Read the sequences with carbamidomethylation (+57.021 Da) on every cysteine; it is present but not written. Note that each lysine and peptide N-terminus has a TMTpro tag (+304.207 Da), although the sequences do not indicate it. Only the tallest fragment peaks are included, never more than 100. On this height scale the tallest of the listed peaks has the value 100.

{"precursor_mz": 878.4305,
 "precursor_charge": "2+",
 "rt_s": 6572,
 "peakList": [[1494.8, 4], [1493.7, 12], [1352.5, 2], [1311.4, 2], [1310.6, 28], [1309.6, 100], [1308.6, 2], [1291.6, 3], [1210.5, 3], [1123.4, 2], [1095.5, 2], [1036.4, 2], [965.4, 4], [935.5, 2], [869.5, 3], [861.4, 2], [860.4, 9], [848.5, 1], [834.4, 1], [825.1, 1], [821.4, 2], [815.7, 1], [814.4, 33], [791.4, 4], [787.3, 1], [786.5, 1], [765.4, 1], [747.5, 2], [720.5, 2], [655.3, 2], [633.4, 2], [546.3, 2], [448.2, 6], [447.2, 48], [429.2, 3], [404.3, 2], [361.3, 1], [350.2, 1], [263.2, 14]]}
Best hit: VASASAGSCDVPSPF
Probability correct: 0.99
Calculated mass: 1754.8470 Da
Intensity explained: 79%
Source protein: Drebrin (DBN1, Q16643)
Peptide ends: one end was not made by the enzyme
Order taken from the database: V1-A4, P14-F15
Assignments: b11 = 1309.6, y4 = 447.2, b11 isotope = 1310.6, y2 = 263.2, b13 = 1493.7, y4 isotope = 448.2, b6 = 791.4, y9 = 965.4, b13 isotope = 1494.8, p-H2O++ = 869.5, y4-H2O = 429.2, b11-H2O = 1291.6, b10 = 1210.5, b5 = 720.5, b4 = 633.4, y11 = 1123.4, b8 = 935.5, b9 = 1095.5, y5 = 546.3, b7 = 848.5, y3 = 350.2

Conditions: The biological source of the sample is Homo sapiens. Sample conditions: strain: HEK293; material: streptavidin pulldown of cell lysate; extract: biotinylated proteins (BASU proximity labelling, streptavidin enrichment); mixed conditions: ZIKV sfRNA-BoxB or control RNA motif, Zika virus or mock infection. The digesting enzyme was trypsin. The peptide ions were fragmented by CID; the mass spectrometer was Q Exactive HF. Fragment tolerance: 0.5 m/z.